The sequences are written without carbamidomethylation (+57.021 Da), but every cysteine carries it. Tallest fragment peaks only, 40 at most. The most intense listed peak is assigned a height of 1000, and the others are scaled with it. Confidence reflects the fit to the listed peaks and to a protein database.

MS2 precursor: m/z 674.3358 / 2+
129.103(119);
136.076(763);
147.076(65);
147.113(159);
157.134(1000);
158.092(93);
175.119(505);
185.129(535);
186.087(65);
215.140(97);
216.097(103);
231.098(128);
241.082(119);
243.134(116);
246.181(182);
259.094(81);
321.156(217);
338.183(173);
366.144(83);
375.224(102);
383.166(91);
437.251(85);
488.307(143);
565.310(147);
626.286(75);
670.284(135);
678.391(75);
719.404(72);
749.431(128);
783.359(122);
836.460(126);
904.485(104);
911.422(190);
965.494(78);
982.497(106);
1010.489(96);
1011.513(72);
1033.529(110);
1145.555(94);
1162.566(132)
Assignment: [-17.0265]-QDRESALQVYR (prob. 99%)
Mass error: -0.6 ppm
Backbone bonds with an ion: 8 of 10
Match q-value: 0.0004
Protein match: Nephrocystin 3-like N-terminal domain-containing protein (KXV57_000471, A0A9P8N8D5)
Position in protein: 1251-1261
Stretches of unproven order: Q1-R3
Fragment matches: {"y1": 175.119, "y2": 338.183, "y3": 437.251, "y4": 565.310, "y5": 678.391, "y6": 749.431, "y6++": 375.224, "y7": 836.460, "y8": 965.494, "b3": 383.166, "b6": 670.284, "b7": 783.359, "b8": 911.422, "b9": 1010.489, "y1-NH3": 158.092, "y2-NH3": 321.156, "b3-NH3": 366.144, "a9": 982.497, "internal AL-CO": 157.134, "internal AL": 185.129, "imm(Y)": 136.076}

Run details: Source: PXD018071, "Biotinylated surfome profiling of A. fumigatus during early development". The biological material was derived from Aspergillus fumigatus CEA10. Conditions of this sample: strain: CEA10; extract: SDS buffer extract. Protease: trypsin. Run on Q Exactive HF.